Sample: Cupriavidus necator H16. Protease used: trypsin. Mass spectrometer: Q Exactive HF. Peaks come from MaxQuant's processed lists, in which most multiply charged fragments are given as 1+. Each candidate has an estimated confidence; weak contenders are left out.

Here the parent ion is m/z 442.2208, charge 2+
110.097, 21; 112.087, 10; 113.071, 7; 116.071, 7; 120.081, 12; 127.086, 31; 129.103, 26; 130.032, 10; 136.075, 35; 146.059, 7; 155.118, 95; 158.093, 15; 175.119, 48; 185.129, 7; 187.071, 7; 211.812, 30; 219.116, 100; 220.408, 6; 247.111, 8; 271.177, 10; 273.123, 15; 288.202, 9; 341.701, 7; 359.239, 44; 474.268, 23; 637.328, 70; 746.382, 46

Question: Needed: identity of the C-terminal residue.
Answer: Arginine (R)

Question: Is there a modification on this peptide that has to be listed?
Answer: Yes, as follows: oxidation on M1.

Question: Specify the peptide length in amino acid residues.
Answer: A total of 7 residues.

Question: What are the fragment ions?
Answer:
R-NH3 immonium: 112.087
Y immonium: 136.075
y1-NH3: 158.093
y1: 175.119
int. AL: 185.129
int. DA: 187.071
a2: 219.116
b2: 247.111
y2-NH3: 271.177
y2: 288.202
y3: 359.239
y4: 474.268
y5: 637.328

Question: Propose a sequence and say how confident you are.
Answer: M[Oxidation]VYDALR
Conf.: 0.99

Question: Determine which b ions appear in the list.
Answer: b2.

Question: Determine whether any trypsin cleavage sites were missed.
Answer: There are none.